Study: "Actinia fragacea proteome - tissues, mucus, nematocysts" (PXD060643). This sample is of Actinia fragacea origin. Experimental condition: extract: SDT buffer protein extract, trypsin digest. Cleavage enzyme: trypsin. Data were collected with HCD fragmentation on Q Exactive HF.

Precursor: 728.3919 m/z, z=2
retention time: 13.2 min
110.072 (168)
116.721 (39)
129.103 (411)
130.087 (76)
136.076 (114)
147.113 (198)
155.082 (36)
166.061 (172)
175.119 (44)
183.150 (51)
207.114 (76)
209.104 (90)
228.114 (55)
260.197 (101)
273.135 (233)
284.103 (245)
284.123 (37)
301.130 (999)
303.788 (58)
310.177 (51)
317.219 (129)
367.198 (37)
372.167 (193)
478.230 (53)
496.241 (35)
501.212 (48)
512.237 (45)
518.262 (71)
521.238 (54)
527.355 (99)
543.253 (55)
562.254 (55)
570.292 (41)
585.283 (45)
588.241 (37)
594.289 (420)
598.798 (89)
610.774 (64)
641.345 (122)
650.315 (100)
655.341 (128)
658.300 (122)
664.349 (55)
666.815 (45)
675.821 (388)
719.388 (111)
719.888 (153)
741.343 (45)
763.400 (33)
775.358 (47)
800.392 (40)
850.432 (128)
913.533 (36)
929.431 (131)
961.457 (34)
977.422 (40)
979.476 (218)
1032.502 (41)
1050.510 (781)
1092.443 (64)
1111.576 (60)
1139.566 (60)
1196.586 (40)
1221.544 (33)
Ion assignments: 147.11 [y1 +K], 260.20 [y2 +L], 317.22 [y3 +G], 527.36 [y5 +PI], 913.53 [y8 +KEE], 543.25 [b5], 800.39 [b7 +KE], 929.43 [b8 +E], 1139.57 [b10 +PI], 570.29 [b10²⁺], 1196.59 [b11 +G], 598.80 [b11²⁺], 655.34 [b12²⁺ +L], 129.10 [y1-H2O], 130.09 [y1-NH3], 1111.58 [a10], 719.39 [prec-H2O²⁺], 719.89 [prec-H2O²⁺ M+1]
Top candidate: RPSSDKEEPIGLK
Confidence in the match: 0.90
PTMs: none
Chemical formula: C62H106N18O22
Error: -2.5 ppm
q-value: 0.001
From protein: Filamin-A-like (LOC116305872, A0A6P8IWE9)
Position in protein: 1921-1933
Residues whose order the peaks leave open: R1-D5, K6-E7, P9-I10